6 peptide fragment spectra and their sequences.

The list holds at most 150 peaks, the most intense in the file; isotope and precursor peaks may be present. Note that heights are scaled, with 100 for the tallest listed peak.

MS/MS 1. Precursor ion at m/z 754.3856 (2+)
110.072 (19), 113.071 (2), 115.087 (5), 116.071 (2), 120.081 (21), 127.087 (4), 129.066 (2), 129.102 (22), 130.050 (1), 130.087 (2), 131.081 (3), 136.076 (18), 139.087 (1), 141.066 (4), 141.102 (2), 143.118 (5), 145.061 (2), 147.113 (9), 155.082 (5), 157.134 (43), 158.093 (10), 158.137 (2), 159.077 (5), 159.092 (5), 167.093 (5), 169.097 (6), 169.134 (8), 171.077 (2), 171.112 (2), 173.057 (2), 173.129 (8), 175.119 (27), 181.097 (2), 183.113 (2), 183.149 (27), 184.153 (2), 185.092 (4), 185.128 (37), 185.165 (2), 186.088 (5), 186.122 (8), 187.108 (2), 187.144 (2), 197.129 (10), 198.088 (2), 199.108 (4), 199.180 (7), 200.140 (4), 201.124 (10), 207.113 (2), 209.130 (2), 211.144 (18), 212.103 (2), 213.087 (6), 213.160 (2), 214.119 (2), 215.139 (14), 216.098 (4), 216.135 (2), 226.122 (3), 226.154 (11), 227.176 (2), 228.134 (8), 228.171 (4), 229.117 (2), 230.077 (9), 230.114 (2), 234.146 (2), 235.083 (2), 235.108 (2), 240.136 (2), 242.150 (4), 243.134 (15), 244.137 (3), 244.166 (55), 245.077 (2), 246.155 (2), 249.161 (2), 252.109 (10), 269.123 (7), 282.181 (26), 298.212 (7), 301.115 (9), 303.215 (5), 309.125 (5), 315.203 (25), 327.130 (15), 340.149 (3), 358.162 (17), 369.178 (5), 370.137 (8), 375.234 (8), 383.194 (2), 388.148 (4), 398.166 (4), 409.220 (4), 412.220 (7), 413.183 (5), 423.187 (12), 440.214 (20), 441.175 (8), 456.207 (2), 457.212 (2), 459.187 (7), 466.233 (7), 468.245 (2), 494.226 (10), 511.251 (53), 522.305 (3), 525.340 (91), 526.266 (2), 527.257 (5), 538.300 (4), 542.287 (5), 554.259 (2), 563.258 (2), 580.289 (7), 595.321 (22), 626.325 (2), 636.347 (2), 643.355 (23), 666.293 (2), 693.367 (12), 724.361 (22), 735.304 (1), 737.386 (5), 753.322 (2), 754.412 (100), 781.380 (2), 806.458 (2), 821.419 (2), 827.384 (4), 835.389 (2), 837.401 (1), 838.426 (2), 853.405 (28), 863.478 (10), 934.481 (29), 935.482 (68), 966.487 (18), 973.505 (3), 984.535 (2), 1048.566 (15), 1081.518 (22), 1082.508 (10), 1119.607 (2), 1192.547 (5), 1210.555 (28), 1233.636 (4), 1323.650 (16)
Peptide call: AIIEDLEEGYSLR (secure)
Annotation:
- y1, 175.12
- y3, 375.23
- y4, 538.30
- y5, 595.32
- y6, 724.36
- y7, 853.41
- y8, 966.49
- y9, 1081.52
- y10, 1210.56
- y11, 1323.65
- b2, 185.13
- b3, 298.21
- b5, 542.29
- y1-NH3, 158.09
- y7-H2O, 835.39
- y10-H2O, 1192.55
- a2, 157.13
- int IED-H2O, 340.15
- int IED, 358.16
- imm. Y, 136.08
- a2 13C, 158.14

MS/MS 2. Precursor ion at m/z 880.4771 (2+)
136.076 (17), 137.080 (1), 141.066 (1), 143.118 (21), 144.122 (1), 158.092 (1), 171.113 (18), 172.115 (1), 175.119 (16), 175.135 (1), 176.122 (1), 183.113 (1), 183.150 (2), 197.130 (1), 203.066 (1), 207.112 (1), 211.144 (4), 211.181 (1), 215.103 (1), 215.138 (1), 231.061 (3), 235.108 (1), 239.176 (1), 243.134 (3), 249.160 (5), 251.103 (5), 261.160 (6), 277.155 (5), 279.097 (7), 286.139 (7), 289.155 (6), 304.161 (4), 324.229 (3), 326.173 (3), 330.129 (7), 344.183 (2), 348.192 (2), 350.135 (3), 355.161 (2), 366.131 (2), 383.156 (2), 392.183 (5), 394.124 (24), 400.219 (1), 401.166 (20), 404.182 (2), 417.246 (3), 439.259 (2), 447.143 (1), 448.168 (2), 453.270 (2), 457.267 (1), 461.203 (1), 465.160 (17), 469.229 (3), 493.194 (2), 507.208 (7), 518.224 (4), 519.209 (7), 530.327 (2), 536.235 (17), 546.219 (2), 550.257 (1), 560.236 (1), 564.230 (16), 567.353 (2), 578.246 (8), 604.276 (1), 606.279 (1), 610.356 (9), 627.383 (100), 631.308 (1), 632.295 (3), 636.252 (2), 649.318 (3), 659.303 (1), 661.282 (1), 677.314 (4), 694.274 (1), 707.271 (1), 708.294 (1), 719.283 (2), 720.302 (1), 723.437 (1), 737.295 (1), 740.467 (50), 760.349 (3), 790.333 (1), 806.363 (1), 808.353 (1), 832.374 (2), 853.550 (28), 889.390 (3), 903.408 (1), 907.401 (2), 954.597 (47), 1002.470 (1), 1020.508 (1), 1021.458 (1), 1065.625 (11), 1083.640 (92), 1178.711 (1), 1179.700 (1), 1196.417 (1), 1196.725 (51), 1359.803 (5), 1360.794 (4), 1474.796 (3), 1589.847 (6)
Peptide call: AVDDYIETLIPLLER (secure)
Annotation:
- y1, 175.12
- y2, 304.16
- y3, 417.25
- y4, 530.33
- y5, 627.38
- y6, 740.47
- y7, 853.55
- y8, 954.60
- y9, 1083.64
- y10, 1196.73
- y13, 1589.85
- b2, 171.11
- b3, 286.14
- b4, 401.17
- b5, 564.23
- b6, 677.31
- b7, 806.36
- b8, 907.40
- y1-NH3, 158.09
- y3-NH3, 400.22
- y5-NH3, 610.36
- y6-NH3, 723.44
- y9-H2O, 1065.63
- y10-H2O, 1178.71
- y10-NH3, 1179.70
- b4-H2O, 383.16
- b5-H2O, 546.22
- b6-H2O, 659.30
- b8-H2O, 889.39
- b9-H2O, 1002.47
- a2, 143.12
- a5, 536.24
- a6, 649.32
- int IP-CO, 183.15
- int TL-H2O, 197.13
- int DD-CO, 203.07
- int IP, 211.14
- int VD, 215.10
- int TL, 215.14
- int DD, 231.06
- int IE, 243.13
- int YI-CO, 249.16
- int DY-CO, 251.10
- int YI, 277.16
- int DY, 279.10
- int LIP, 324.23
- int IET-H2O, 326.17
- int VDD, 330.13
- int IET, 344.18
- int DYI, 392.18
- int DDY, 394.12
- int PLLE, 453.27
- int IETL, 457.27
- int VDDY, 493.19
- int DDYI, 507.21
- imm. Y, 136.08
- imm. Y 13C, 137.08
- a2 13C, 144.12
- b2 13C, 172.12
- y1 13C, 176.12

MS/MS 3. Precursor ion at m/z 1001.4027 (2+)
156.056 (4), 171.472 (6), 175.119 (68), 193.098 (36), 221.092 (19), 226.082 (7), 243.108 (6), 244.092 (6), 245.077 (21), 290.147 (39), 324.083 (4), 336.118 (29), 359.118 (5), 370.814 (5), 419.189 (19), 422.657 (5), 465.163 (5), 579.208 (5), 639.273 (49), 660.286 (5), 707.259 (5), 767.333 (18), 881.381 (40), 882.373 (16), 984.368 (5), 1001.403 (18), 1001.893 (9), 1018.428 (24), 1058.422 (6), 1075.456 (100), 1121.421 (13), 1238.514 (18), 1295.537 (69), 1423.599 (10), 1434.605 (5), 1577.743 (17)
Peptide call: GYDENQGYGHNQGYEDR (secure)
Annotation:
- y1, 175.12
- y2, 290.15
- y3, 419.19
- y5, 639.27
- y6, 767.33
- y7, 881.38
- y8, 1018.43
- y9, 1075.46
- y10, 1238.51
- y11, 1295.54
- y12, 1423.60
- b2, 221.09
- b3, 336.12
- b4, 465.16
- b5, 579.21
- b6, 707.26
- b9, 984.37
- b10, 1121.42
- y9-NH3, 1058.42
- a2, 193.10
- parent(2+), 1001.40
- int EN-H2O, 226.08
- int NQ, 243.11
- int EN, 244.09
- int DE, 245.08
- int DEN, 359.12

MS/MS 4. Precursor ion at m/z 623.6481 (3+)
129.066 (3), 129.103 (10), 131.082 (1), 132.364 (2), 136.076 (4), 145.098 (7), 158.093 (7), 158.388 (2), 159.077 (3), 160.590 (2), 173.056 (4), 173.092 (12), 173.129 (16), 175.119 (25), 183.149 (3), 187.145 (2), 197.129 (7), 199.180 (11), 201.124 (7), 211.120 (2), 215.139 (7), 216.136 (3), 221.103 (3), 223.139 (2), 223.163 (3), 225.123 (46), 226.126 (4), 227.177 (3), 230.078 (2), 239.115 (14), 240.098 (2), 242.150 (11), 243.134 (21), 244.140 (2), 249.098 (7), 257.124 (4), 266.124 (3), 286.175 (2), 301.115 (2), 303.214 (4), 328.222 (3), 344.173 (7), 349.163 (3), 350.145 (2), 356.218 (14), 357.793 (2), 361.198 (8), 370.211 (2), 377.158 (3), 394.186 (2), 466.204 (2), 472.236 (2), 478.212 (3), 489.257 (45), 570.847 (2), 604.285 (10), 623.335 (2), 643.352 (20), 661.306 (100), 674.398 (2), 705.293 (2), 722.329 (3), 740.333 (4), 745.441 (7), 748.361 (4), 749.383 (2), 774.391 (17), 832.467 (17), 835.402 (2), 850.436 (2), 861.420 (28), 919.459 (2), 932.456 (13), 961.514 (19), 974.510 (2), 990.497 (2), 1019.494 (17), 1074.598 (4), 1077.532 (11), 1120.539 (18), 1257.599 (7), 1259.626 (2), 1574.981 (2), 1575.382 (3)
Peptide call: [+42.0106]-SIIQQHTSASLGDQWR (secure)
Annotation:
- y1, 175.12
- y2, 361.20
- y3, 489.26
- y4, 604.29
- y5, 661.31
- y6, 774.39
- y7, 861.42
- y8, 932.46
- y9, 1019.49
- y10, 1120.54
- y11, 1257.60
- b2, 243.13
- b3, 356.22
- b7, 850.44
- y1-NH3, 158.09
- y2-NH3, 344.17
- y13-H2O(2+), 748.36
- b2-H2O, 225.12
- b8-H2O, 919.46
- b9-H2O, 990.50
- b10-H2O, 1077.53
- a2, 215.14
- a3, 328.22
- int SA-CO, 131.08
- int SA, 159.08
- int GD, 173.06
- int SL-CO, 173.13
- int II-CO, 199.18
- int SL, 201.12
- int HT-CO, 211.12
- int HT-H2O, 221.10
- int II, 227.18
- int HT, 239.12
- int IQ, 242.15
- int QQ, 257.12
- int QH, 266.12
- int GDQ, 301.12
- int IQQ, 370.21
- int QQH, 394.19
- b2-H2O 13C, 226.13
- b2 13C, 244.14

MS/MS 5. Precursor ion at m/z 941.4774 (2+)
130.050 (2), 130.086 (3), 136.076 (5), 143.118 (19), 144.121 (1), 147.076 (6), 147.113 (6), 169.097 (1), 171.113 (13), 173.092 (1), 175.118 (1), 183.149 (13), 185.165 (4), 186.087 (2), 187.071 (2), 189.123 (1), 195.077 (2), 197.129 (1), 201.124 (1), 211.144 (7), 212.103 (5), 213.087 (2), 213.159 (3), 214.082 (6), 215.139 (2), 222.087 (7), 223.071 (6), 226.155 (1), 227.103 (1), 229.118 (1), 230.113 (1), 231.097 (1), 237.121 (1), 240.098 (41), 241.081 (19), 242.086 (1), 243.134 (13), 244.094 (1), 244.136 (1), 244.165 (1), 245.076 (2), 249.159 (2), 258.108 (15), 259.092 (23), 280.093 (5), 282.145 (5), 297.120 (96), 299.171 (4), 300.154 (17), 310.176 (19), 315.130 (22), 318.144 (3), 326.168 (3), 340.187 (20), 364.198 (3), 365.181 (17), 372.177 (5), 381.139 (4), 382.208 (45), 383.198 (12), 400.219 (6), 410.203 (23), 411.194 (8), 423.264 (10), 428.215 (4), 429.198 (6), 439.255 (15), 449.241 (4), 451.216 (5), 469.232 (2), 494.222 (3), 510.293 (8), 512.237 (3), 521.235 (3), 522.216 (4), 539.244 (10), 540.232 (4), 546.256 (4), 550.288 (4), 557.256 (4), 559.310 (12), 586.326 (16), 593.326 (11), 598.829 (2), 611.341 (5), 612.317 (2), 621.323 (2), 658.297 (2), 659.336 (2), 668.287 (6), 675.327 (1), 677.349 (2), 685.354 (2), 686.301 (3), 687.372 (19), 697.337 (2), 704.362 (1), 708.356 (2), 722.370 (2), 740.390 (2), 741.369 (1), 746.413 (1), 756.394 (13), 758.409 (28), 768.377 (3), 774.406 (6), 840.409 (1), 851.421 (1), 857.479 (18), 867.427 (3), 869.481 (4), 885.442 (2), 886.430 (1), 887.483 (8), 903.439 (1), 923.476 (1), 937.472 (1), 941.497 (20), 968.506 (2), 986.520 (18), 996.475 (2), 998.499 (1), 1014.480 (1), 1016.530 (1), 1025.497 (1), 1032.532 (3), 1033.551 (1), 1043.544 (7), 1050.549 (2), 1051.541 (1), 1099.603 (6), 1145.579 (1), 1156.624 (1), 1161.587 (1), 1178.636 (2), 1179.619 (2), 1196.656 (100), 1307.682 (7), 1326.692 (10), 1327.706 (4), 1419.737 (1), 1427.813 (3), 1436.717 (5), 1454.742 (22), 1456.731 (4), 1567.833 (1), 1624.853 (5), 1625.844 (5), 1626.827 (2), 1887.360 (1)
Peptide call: EQGLEEPIEVATYLYK (secure)
Annotation:
- y1, 147.11
- y2, 310.18
- y3, 423.26
- y4, 586.33
- y5, 687.37
- y6, 758.41
- y7, 857.48
- y8, 986.52
- y9, 1099.60
- y10, 1196.66
- y10(2+), 598.83
- y12, 1454.74
- y13, 1567.83
- y14, 1624.85
- b2, 258.11
- b3, 315.13
- b4, 428.22
- b5, 557.26
- b6, 686.30
- y1-NH3, 130.09
- y8-H2O, 968.51
- y10-H2O, 1178.64
- y10-NH3, 1179.62
- y11-H2O, 1307.68
- b2-H2O, 240.10
- b2-NH3, 241.08
- b3-H2O, 297.12
- b4-H2O, 410.20
- b5-H2O, 539.24
- b5-NH3, 540.23
- b6-H2O, 668.29
- a2, 230.11
- a4, 400.22
- int GL-CO, 143.12
- int GL, 171.11
- int AT, 173.09
- int PI-CO, 183.15
- int QG, 186.09
- int EV-CO, 201.12
- int PI, 211.14
- int LE-CO, 215.14
- int EP, 227.10
- int EV, 229.12
- int EE-CO, 231.10
- int LE, 243.13
- int EE, 259.09
- int GLE-H2O, 282.15
- int QGL, 299.17
- int GLE, 300.15
- int EPI, 340.19
- int LEE, 372.18
- int GLEE, 429.20
- int PIEV, 439.26
- int ATYL, 449.24
- int LEEP, 469.23
- int PIEVA, 510.29
- int PIEVAT, 611.34
- imm. Y, 136.08
- int GL-CO 13C, 144.12
- b2-NH3 13C, 242.09
- int LE 13C, 244.14
- y14 13C, 1625.84

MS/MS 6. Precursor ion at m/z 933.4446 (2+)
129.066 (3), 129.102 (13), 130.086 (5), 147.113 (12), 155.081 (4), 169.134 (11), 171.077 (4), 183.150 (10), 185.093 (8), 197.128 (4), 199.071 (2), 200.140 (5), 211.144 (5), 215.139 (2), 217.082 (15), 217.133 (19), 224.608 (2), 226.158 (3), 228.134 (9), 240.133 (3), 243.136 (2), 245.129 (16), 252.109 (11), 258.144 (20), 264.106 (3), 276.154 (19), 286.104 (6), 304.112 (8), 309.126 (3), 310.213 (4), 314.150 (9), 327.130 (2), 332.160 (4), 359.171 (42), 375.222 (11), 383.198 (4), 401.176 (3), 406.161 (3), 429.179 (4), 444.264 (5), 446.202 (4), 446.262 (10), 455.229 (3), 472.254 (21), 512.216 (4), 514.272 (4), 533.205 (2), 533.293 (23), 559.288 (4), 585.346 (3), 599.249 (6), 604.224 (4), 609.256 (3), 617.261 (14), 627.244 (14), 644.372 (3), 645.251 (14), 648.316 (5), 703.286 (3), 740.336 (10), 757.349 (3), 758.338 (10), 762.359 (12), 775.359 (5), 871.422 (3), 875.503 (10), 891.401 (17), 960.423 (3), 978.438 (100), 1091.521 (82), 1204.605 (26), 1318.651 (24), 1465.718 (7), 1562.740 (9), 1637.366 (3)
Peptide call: TDSPFNLLSENDSAVEK (secure)
Annotation:
- y1, 147.11
- y2, 276.15
- y3, 375.22
- y4, 446.26
- y5, 533.29
- y6, 648.32
- y7, 762.36
- y8, 891.40
- y8(2+), 446.20
- y9, 978.44
- y10, 1091.52
- y11, 1204.61
- y12, 1318.65
- y13, 1465.72
- y14, 1562.74
- b2, 217.08
- b3, 304.11
- b7, 775.36
- y1-H2O, 129.10
- y1-NH3, 130.09
- y2-H2O, 258.14
- y9-H2O, 960.42
- b2-H2O, 199.07
- b3-H2O, 286.10
- b6-NH3, 645.25
- b7-H2O, 757.35
- b7-NH3, 758.34
- b8-NH3, 871.42
- int SP, 185.09
- int NL-CO, 200.14
- int PF-CO, 217.13
- int NL, 228.13
- int PF, 245.13
- int SPF-H2O, 314.15
- int SPF, 332.16
- int PFN, 359.17
- int PFNL, 472.25

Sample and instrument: Organism(s): Verticillium dahliae JR2. The study examines how the transcription factor Vta3 of the tomato wilt fungus Verticillium dahliae controls virulence genes and the regulator Mtf1. For proteomics, GFP-Trap pull-downs from the wild type, a free-GFP strain and a Vta3-GFP strain tested whether Mtf1 co-purifies with Vta3. The protease here was trypsin. MS instrument: Q Exactive HF. Fragment peaks have been charge-reduced to 1+ wherever their charge could be determined.